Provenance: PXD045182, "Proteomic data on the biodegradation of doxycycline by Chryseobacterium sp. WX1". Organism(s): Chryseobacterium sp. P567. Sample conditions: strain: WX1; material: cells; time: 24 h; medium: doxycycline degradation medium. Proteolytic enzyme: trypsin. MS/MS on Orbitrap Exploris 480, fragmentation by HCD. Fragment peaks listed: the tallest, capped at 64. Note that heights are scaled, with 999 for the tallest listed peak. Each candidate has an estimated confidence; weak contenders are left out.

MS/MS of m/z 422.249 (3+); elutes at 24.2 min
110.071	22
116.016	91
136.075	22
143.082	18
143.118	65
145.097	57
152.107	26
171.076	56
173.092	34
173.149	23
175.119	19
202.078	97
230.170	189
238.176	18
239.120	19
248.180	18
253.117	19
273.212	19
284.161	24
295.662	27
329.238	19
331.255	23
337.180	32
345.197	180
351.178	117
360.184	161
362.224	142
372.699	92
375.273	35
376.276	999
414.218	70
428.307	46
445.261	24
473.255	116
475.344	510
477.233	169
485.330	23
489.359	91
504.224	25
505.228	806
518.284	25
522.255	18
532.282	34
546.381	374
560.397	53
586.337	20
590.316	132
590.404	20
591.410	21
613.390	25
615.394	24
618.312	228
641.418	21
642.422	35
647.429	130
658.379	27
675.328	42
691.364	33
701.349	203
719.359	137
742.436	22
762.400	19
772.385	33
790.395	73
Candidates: {"[+229.1629]-DC[+57.0215]LTAVK[+229.1629]": 0.99}
Modified residues: a TMT 6/10/11-plex tag on the N-terminus, carbamidomethylation on C2 and a TMT 6/10/11-plex tag on K7; Bonds covered: 6 of 6; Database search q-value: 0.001; Protein: Taurine catabolism dioxygenase TauD (EU348_10555, A0A411DMK7); Position in protein: 10-16; Neutral mass: 1263.725 Da; Order not fixed by the main ion series: none
Fragment matches: 376.276 is y1 | 475.344 is y2 | 238.176 is y2^2+ | 546.381 is y3 | 647.429 is y4 | 345.197 is b1 | 505.228 is b2 | 618.312 is b3 | 719.359 is b4 | 790.395 is b5 | 701.349 is b4-H2O | 772.385 is b5-H2O | 477.233 is a2 | 590.316 is a3 | 691.364 is a4 | 762.400 is a5 | 145.097 is int(TA-CO) | 173.092 is int(TA) | 230.170 is whole tag